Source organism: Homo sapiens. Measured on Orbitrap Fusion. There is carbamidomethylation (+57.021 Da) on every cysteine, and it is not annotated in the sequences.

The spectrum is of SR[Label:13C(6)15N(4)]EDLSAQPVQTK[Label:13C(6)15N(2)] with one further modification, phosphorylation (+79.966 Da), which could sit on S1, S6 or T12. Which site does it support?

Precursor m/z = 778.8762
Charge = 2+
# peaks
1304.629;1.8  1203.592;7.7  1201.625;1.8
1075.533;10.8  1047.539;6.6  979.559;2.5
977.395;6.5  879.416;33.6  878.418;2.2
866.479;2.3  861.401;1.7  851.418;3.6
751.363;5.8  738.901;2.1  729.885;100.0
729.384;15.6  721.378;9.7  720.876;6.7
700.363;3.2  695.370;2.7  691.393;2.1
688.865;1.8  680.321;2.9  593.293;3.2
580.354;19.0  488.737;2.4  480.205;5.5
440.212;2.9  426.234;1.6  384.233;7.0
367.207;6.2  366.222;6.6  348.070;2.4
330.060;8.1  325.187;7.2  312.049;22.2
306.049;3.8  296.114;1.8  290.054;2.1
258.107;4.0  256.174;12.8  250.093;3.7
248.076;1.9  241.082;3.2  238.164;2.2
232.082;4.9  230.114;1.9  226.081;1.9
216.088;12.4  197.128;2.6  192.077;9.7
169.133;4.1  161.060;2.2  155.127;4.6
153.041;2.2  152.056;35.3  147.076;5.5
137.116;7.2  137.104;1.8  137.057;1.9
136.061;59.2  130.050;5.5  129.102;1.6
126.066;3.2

The modification is placed on S1, which gives S[Phospho]R[Label:13C(6)15N(4)]EDLSAQPVQTK[Label:13C(6)15N(2)]. Fits S1, not S6: y12^2 at 695.370, y8 at 866.479 and y9 at 979.559. The ions y2 at 256.174, y3 at 384.233 and y5 at 580.354 fit S1 and not T12.

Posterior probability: 99%
Peaks accounted for: 155.127 y1, 256.174 y2, 384.233 y3, 580.354 y5, 866.479 y8, 979.559 y9, 695.370 y12^2, 977.395 b8, 137.116 y1-18, 238.164 y2-18, 366.222 y3-18, 367.207 y3-17, 480.205 b4-98, 593.293 b5-98, 680.321 b6-98, 751.363 b7-98, 879.416 b8-98, 440.212 b8-98^2, 488.737 b9-98^2, 1075.533 b10-98, 1203.592 b11-98, 729.885 precursor-98^2, 169.133 int(PV-28), 197.128 int(PV), 230.114 int(QT), 325.187 int(QPV), 426.234 int(PVQT)